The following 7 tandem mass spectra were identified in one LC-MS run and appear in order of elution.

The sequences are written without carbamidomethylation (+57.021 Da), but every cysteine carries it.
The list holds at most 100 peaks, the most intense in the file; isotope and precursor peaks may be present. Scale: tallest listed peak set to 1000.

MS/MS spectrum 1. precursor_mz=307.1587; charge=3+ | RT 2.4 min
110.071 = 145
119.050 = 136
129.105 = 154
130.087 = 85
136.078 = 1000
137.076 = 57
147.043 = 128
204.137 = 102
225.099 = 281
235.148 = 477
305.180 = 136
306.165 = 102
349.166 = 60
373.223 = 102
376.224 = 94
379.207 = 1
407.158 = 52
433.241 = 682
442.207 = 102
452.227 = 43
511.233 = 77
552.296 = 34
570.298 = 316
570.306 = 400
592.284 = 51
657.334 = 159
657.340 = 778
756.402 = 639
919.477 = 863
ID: YVSHGATGK
Est. probability: 0.99
Alternatives: none
Elemental formula: C40H62N12O13
Precursor error: -1.8 ppm
Bond coverage: 7 of 8
Stretches of unproven order: G8-K9
Labelled peaks: 204.14 = y2 +GK; 305.18 = y3 +T; 376.22 = y4 +A; 433.24 = y5 +G; 570.30 = y6 +H; 657.33 = y7 +S; 756.40 = y8 +V; 130.09 = y1-NH3; 552.30 = y6-H2O; 235.15 = a2; 225.10 = SH internal; 110.07 = H immonium; 136.08 = Y immonium

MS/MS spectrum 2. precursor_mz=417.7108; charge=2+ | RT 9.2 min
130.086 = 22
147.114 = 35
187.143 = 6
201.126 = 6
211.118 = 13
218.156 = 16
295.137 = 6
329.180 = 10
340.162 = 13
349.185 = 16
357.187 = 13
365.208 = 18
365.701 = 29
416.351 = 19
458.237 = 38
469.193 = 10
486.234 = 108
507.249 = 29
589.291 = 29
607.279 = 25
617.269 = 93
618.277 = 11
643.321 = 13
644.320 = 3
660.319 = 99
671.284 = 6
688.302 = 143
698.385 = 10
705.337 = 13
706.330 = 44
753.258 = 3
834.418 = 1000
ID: AREEMAK
Est. probability: 0.98
Alternatives: none
Elemental formula: C33H59N11O12S
Precursor error: +0.6 ppm
Bond coverage: 5 of 6
Stretches of unproven order: A1-R2
Labelled peaks: 147.11 = y1 +K; 349.19 = y3 +MA; 607.28 = y5 +EE; 357.19 = b3 +ARE; 486.23 = b4 +E; 617.27 = b5 +M; 688.30 = b6 +A; 130.09 = y1-NH3; 201.13 = y2-NH3; 295.14 = y5-H2O²⁺; 211.12 = b2-NH3; 340.16 = b3-NH3; 671.28 = b6-NH3; 458.24 = a4; 618.28 = b5 isotope

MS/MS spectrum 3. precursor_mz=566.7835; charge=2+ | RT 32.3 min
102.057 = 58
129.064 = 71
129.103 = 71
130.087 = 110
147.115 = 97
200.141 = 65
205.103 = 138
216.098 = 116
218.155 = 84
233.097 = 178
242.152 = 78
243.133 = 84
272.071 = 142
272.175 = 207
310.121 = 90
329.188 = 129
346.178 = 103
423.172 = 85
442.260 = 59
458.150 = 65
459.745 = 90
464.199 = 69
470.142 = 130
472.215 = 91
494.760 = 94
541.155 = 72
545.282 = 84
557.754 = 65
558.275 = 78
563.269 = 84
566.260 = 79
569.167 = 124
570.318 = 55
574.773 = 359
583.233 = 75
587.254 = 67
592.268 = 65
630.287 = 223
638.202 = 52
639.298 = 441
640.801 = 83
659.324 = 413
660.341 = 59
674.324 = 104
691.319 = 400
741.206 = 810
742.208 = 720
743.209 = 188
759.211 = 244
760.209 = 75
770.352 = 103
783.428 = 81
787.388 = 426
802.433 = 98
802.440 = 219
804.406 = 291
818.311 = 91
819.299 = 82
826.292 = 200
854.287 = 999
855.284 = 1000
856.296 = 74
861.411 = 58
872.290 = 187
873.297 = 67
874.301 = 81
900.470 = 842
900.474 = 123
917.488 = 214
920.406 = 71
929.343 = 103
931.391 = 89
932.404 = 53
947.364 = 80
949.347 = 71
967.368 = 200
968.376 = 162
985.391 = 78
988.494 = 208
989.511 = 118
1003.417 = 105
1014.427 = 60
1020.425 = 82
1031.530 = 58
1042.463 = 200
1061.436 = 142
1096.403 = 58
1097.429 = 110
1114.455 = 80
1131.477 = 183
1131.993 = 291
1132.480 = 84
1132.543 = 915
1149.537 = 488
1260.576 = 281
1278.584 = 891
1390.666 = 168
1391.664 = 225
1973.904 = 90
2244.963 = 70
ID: TMLQNCLPR
Est. probability: 0.99
Alternatives: none
Elemental formula: C46H81N15O14S2
Precursor error: -0.4 ppm
Bond coverage: 6 of 8
Stretches of unproven order: C6-L7, P8-R9
Labelled peaks: 272.18 = y2 +PR; 545.28 = y4 +CL; 659.32 = y5 +N; 787.39 = y6 +Q; 900.47 = y7 +L; 1031.53 = y8 +M; 233.10 = b2 +TM; 346.18 = b3 +L; 861.41 = b7; 770.35 = y6-NH3; 205.10 = a2; 558.28 = prec-NH3²⁺

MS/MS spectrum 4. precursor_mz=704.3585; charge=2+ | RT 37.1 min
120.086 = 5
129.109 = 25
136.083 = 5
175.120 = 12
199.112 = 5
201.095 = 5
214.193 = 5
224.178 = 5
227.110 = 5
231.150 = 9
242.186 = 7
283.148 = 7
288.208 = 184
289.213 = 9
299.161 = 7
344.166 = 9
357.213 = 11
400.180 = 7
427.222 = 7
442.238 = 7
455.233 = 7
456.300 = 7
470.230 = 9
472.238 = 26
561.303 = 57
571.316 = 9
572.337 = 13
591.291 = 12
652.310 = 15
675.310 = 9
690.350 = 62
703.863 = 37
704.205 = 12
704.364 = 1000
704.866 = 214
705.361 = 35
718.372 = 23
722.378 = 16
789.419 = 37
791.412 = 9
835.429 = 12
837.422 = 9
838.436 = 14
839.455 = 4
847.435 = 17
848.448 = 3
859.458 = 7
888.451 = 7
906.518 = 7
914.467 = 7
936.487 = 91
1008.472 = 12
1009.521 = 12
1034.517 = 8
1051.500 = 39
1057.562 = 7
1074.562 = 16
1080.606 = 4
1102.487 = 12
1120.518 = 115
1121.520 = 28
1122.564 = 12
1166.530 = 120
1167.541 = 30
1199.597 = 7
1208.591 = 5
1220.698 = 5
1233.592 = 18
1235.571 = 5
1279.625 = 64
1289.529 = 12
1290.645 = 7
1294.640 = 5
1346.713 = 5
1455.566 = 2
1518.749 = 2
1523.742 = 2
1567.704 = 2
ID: KLDDFVETGDIR
Est. probability: 0.99
Alternatives: none
Elemental formula: C61H98N16O22
Precursor error: -1.2 ppm
Bond coverage: 9 of 11
Stretches of unproven order: T8-D10
Labelled peaks: 175.12 = y1 +R; 288.21 = y2 +I; 561.30 = y5 +TGD; 690.35 = y6 +E; 789.42 = y7 +V; 936.49 = y8 +F; 1051.50 = y9 +D; 1166.53 = y10 +D; 1279.63 = y11 +L; 242.19 = b2 +KL; 357.21 = b3 +D; 472.24 = b4 +D; 718.37 = b6 +FV; 847.44 = b7 +E; 1120.52 = b10 +TGD; 1233.59 = b11 +I; 442.24 = y4-H2O; 224.18 = b2-H2O; 1102.49 = b10-H2O; 214.19 = a2; 704.36 = prec²⁺; 289.21 = y2 isotope; 704.87 = prec²⁺ isotope; 1121.52 = b10 isotope; 1167.54 = y10 isotope

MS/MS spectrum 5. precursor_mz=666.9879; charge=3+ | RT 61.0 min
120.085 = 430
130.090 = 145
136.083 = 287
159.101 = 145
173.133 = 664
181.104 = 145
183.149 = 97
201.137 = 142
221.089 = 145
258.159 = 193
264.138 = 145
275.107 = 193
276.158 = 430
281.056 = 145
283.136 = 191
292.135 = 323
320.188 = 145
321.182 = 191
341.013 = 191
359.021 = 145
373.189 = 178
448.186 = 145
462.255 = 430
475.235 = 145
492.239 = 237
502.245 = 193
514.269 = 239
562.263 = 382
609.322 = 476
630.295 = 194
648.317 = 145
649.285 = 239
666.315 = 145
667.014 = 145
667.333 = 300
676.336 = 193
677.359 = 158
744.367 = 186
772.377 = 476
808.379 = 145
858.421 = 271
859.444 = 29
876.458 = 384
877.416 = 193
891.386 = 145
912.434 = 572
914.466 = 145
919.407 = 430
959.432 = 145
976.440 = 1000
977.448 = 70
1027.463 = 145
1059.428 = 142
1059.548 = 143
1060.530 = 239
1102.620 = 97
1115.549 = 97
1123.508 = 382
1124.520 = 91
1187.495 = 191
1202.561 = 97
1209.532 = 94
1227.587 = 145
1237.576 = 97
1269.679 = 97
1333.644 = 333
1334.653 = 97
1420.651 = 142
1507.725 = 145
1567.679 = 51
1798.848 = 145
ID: SIYQSSPLFGM[Oxidation]YFSVEK
Est. probability: 0.99
Alternatives: none
Elemental formula: C93H135N19O28S
Precursor error: -1.3 ppm
Bond coverage: 11 of 16
Stretches of unproven order: S1-I2, Y3-Q4, P7-L8, S14-V15, E16-K17
Labelled peaks: 276.16 = y2 +EK; 462.26 = y4 +SV; 609.32 = y5 +F; 772.38 = y6 +Y; 919.41 = y7 +M[Oxidation]; 976.44 = y8 +G; 1123.51 = y9 +F; 562.26 = y9²⁺; 1333.64 = y11 +PL; 1420.65 = y12 +S; 1507.73 = y13 +S; 1798.85 = y15 +YQ; 492.24 = b4; 876.46 = b8; 1227.59 = b11 +FGM[Oxidation]; 959.43 = y8-NH3; 649.29 = b6-NH3; 858.42 = b8-H2O; 977.45 = y8 isotope; 1124.52 = y9 isotope; 1334.65 = y11 isotope

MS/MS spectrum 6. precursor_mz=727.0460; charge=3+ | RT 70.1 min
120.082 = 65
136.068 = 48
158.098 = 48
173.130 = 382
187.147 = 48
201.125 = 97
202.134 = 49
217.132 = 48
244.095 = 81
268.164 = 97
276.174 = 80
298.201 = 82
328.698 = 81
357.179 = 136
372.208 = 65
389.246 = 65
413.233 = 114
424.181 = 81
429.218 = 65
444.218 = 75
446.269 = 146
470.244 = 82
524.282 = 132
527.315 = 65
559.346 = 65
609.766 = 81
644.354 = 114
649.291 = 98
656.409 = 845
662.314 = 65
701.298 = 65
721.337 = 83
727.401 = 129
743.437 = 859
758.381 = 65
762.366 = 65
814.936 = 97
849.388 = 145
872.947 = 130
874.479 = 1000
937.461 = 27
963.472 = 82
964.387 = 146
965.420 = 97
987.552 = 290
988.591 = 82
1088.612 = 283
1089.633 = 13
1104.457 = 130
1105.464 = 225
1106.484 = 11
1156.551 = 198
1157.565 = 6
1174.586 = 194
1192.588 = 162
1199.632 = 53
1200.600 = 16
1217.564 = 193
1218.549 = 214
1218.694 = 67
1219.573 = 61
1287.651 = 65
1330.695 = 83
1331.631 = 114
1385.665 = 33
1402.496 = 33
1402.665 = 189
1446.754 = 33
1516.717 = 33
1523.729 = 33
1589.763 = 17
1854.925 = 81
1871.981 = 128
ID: LSISGNYNLETLMSPLGITR
Est. probability: 0.90
Alternatives: none
Elemental formula: C95H159N25O31S
Precursor error: -8.8 ppm
Bond coverage: 10 of 19
Stretches of unproven order: L1-S2, I3-N8, L9-E10, I18-R20
Labelled peaks: 389.25 = y3 +ITR; 446.27 = y4 +G; 559.35 = y5 +L; 656.41 = y6 +P; 743.44 = y7 +S; 874.48 = y8 +M; 987.55 = y9 +L; 1088.61 = y10 +T; 201.13 = b2 +LS; 849.39 = b8; 1192.59 = b11 +LET; 1523.73 = b14 +LMS; 1199.63 = y11-H2O; 1200.60 = y11-NH3; 1174.59 = b11-H2O; 1287.65 = b12-H2O; 173.13 = a2; 268.16 = PLG internal

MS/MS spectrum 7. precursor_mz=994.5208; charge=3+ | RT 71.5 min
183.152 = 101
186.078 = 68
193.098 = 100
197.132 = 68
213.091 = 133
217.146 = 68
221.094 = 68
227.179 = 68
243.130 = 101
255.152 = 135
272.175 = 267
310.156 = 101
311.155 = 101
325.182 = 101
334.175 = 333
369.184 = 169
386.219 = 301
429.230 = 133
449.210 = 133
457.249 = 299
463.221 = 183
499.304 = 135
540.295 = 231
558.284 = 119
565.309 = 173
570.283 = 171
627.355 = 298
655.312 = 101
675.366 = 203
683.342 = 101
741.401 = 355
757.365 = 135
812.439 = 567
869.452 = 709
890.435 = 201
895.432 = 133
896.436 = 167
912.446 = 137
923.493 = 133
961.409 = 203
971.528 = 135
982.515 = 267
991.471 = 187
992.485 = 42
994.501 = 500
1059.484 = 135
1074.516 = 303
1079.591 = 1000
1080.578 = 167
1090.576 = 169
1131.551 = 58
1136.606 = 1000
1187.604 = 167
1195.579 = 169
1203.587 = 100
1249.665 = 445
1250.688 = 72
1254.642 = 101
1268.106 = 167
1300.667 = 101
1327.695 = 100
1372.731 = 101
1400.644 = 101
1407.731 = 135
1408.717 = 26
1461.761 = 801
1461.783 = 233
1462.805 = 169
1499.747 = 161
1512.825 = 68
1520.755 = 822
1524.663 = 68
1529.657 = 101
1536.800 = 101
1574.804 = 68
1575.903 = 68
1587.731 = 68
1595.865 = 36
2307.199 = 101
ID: GYILEVYGVHFELPDLGPIGANGLANPR
Est. probability: 0.90
Alternatives: none
Elemental formula: C138H209N35O39
Precursor error: -1.4 ppm
Bond coverage: 13 of 27
Stretches of unproven order: G1-Y2, L4-V6, Y7-L13, P14-L16, P18-I19, G23-L24, P27-R28
Labelled peaks: 272.18 = y2 +PR; 386.22 = y3 +N; 457.25 = y4 +A; 627.36 = y6 +GL; 741.40 = y7 +N; 812.44 = y8 +A; 869.45 = y9 +G; 1079.59 = y11 +PI; 540.30 = y11²⁺; 1136.61 = y12 +G; 1461.78 = y15 +PDL; 2307.20 = y22; 221.09 = b2 +GY; 334.18 = b3 +I; 675.37 = b6 +LEV; 1520.76 = b13; 369.18 = y3-NH3; 1372.73 = y26-NH3²⁺; 558.28 = b5-H2O; 1254.64 = b24-NH3²⁺; 193.10 = a2

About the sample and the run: The proteins underwent trypsin digestion.